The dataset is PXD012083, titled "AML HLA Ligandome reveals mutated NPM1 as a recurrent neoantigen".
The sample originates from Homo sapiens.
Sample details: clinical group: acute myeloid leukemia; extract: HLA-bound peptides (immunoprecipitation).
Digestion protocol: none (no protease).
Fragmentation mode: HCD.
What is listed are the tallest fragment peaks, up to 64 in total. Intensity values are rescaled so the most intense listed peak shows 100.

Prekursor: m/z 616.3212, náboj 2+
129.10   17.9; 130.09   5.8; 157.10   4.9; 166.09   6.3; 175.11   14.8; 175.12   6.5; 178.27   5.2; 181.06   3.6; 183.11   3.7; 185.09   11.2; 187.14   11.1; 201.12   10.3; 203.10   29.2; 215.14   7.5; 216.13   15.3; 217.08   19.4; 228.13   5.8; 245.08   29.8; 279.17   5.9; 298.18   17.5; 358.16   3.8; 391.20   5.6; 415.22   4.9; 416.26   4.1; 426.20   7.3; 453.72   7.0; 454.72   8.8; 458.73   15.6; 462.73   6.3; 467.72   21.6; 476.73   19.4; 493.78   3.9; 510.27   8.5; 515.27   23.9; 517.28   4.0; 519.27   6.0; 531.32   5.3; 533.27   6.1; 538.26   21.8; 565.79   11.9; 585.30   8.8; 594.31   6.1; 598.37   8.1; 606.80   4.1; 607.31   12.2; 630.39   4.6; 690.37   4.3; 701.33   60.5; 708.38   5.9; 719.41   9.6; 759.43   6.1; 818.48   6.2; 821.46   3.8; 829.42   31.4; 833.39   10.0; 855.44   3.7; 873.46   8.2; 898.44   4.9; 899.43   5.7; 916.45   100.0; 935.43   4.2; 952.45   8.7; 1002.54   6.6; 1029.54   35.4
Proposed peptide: TTISKYFSER
Certainty: secure, 99%
Runners-up: none close
PTMs: none
Mass error: +2.8 ppm
Explained intensity: 62%
Cleavages seen: 8 of 9
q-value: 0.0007
From protein: Proteasome activator complex subunit 2 (PSME2, Q9UL46)
Location: 162-171
Species: Homo sapiens
Residues the ladder does not order: S8-E9
Fragment assignments: a2 175.11, y1 175.12, internal IS-H2O 183.11, b2-H2O 185.09, internal TI-CO 187.14, internal IS 201.12, b2 203.10, internal TI 215.14, internal SK 216.13, internal SE 217.08, b3-H2O 298.18, y3 391.20, y6^2 415.22, y7^2 458.73, y8^2 515.27, b5 531.32, y4 538.26, y9^2 565.79, p-H2O^2 607.31, y5 701.33, y6 829.42, y7-H2O 898.44, y7-NH3 899.43, y7 916.45, y8 1029.54